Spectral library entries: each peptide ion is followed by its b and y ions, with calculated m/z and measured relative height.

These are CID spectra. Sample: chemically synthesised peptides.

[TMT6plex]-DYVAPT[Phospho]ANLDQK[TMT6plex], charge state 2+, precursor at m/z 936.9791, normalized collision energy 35
345.1971: 22 <b1>; 376.2757: 8 <y1>; 459.2663: 3 <y6^2+>; 504.3343: 67 <y2>; 508.2605: 27 <b2>; 607.3289: 57 <b3>; 619.3613: 10 <y3>; 678.3660: 100 <b4>; 683.3525: 1 <y10^2+>; 732.4453: 8 <y4>;
775.4188: 3 <b5>; 846.4882: 27 <y5>; 917.5254: 71 <y6>; 956.4328: 2 <b6>; 1027.4698: 2 <b7>; 1098.5394: 27 <y7>; 1141.5128: 5 <b8>; 1195.5922: 34 <y8>; 1254.5969: 6 <b9>; 1266.6293: 18 <y9>;
1365.6976: 8 <y10>; 1369.6238: 29 <b10>; 1497.6824: 3 <b11>; 1528.7610: 11 <y11>

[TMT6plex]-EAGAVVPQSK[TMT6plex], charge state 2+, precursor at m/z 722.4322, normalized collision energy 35
359.2128: 10 <b1>; 376.2757: 5 <y1>; 430.2499: 7 <b2>; 463.3078: 9 <y2>; 487.2714: 9 <b3>; 558.3085: 28 <b4>; 591.3663: 2 <y3>; 657.3769: 51 <b5>; 688.4191: 100 <y4>; 756.4453: 54 <b6>;
787.4875: 24 <y5>; 886.5559: 9 <y6>; 957.5930: 3 <y7>; 981.5566: 2 <b8>; 1014.6145: 8 <y8>; 1068.5887: 1 <b9>; 1085.6516: 9 <y9>

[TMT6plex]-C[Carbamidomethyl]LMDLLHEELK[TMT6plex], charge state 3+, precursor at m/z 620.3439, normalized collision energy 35
376.2757: 57 <y1>; 390.2009: 2 <b1>; 442.7556: 75 <y5^2+>; 489.3598: 61 <y2>; 499.2976: 7 <y6^2+>; 503.2849: 5 <b2>; 555.8397: 56 <y7^2+>; 556.7933: 80 <b7^2+>; 613.3531: 1 <y8^2+>; 634.3254: 4 <b3>;
685.8359: 83 <b9^2+>; 735.4154: 6 <y10^2+>; 742.3779: 33 <b10^2+>; 747.4450: 89 <y4>; 749.3524: 65 <b4>; 862.4364: 40 <b5>; 884.5039: 20 <y5>; 975.5204: 100 <b6>; 997.5880: 1 <y6>

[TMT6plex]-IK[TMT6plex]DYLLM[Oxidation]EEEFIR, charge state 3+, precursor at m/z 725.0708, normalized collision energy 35
408.2732: 100 <b3^2+>; 435.2714: 7 <y3>; 489.8049: 20 <b4^2+>; 546.3469: 33 <b5^2+>; 564.3140: 13 <y4>; 602.8889: 20 <b6^2+>; 676.4066: 13 <b7^2+>; 693.3566: 13 <y5>; 740.9279: 7 <b8^2+>; 805.4492: 13 <b9^2+>;
822.3992: 7 <y6>; 869.9705: 13 <b10^2+>; 969.4346: 7 <y7>; 978.6024: 13 <b4>; 1000.0468: 7 <b12^2+>; 1358.6660: 7 <y10>

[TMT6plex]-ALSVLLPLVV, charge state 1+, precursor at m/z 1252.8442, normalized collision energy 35
414.2914: 2 <b2>; 501.3234: 6 <b3>; 600.3918: 13 <b4>; 713.4759: 46 <b5>; 826.5599: 100 <b6>; 923.6127: 2 <b7>; 1036.6968: 12 <b8>; 1135.7653: 29 <b9>

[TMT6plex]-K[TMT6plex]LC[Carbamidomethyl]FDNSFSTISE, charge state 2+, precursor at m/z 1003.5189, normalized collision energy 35
587.4281: 19 <b1>; 618.8442: 22 <b6^2+>; 662.3602: 33 <b7^2+>; 700.5121: 11 <b2>; 735.8944: 56 <b8^2+>; 770.3567: 41 <y7>; 779.4104: 63 <b9^2+>; 829.9343: 85 <b10^2+>; 860.5428: 4 <b3>; 884.3996: 4 <y8>;
886.4763: 100 <b11^2+>; 929.9923: 93 <b12^2+>; 1122.6382: 59 <b5>; 1236.6812: 11 <b6>; 1323.7131: 11 <b7>; 1470.7815: 15 <b8>; 1557.8136: 7 <b9>

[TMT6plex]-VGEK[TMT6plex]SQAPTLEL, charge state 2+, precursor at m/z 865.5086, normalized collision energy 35
329.2386: 3 <b1>; 515.3027: 5 <b3>; 544.3292: 18 <b6^2+>; 572.3290: 8 <y5>; 579.8478: 23 <b7^2+>; 628.3741: 4 <b8^2+>; 643.3661: 2 <y6>; 678.8980: 34 <b9^2+>; 735.4401: 37 <b10^2+>; 799.9614: 100 <b11^2+>;
872.5605: 2 <b4>; 959.5926: 2 <b5>; 1087.6511: 12 <b6>; 1158.6884: 30 <b7>; 1215.7146: 4 <y9>; 1401.7787: 5 <y11>

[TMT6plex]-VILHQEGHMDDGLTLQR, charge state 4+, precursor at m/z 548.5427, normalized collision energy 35
175.1190: 2 <y1>; 208.6344: 1 <y3^2+>; 259.1583: 5 <y4^2+>; 303.1775: 9 <y2>; 315.7003: 1 <y5^2+>; 329.2386: 3 <b1>; 346.7365: 12 <b4^2+>; 381.8873: 5 <b8^3+>; 395.8609: 2 <y10^3+>; 401.7245: 3 <y7^2+>;
410.7657: 15 <b5^2+>; 414.8680: 1 <y11^3+>; 416.2616: 24 <y3>; 425.5674: 6 <b9^3+>; 442.3227: 8 <b2>; 457.8822: 5 <y12^3+>; 459.2380: 4 <y8^2+>; 463.9097: 67 <b10^3+>; 475.2870: 13 <b6^2+>; 500.5684: 5 <y13^3+>;
502.2520: 65 <b11^3+>; 503.7978: 12 <b7^2+>; 517.3093: 83 <y4>; 521.2592: 100 <b12^3+>; 524.7582: 9 <y9^2+>; 555.4067: 21 <b3>; 558.9539: 10 <b13^3+>; 572.3273: 54 <b8^2+>; 583.9494: 4 <y15^3+>; 593.2877: 21 <y10^2+>;
621.7984: 6 <y11^2+>; 630.3933: 12 <y5>; 637.8475: 7 <b9^2+>; 673.0173: 6 <b16^3+>; 686.3197: 9 <y12^2+>; 687.4148: 26 <y6>; 692.4656: 9 <b4>; 695.3610: 8 <b10^2+>; 750.3490: 15 <y13^2+>; 752.8745: 7 <b11^2+>;
781.3851: 63 <b12^2+>; 802.4418: 16 <y7>; 818.8785: 2 <y14^2+>; 820.5242: 3 <b5>; 837.9272: 20 <b13^2+>; 917.4687: 11 <y8>; 949.5668: 1 <b6>; 1006.5883: 1 <b7>; 1048.5092: 2 <y9>

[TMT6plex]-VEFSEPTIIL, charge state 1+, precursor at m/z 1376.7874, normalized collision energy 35
458.2812: 9 <b2>; 556.3705: 1 <y5>; 605.3496: 12 <b3>; 692.3817: 15 <b4>; 821.4243: 90 <b5>; 918.4770: 5 <b6>; 1019.5247: 23 <b7>; 1132.6088: 75 <b8>; 1245.6929: 100 <b9>

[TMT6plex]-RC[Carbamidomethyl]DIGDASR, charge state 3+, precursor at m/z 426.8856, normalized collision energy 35
175.1190: 6 <y1>; 193.6393: 2 <b1^2+>; 262.1510: 1 <y2>; 273.6546: 3 <b2^2+>; 331.1681: 100 <b3^2+>; 333.1881: 27 <y3>; 367.1774: 1 <y7^2+>; 386.2713: 2 <b1>; 387.7101: 3 <b4^2+>; 416.2209: 3 <b5^2+>;
448.2150: 3 <y4>; 473.7343: 41 <b6^2+>; 505.2365: 16 <y5>; 509.2529: 7 <b7^2+>; 552.7689: 11 <b8^2+>; 618.3206: 27 <y6>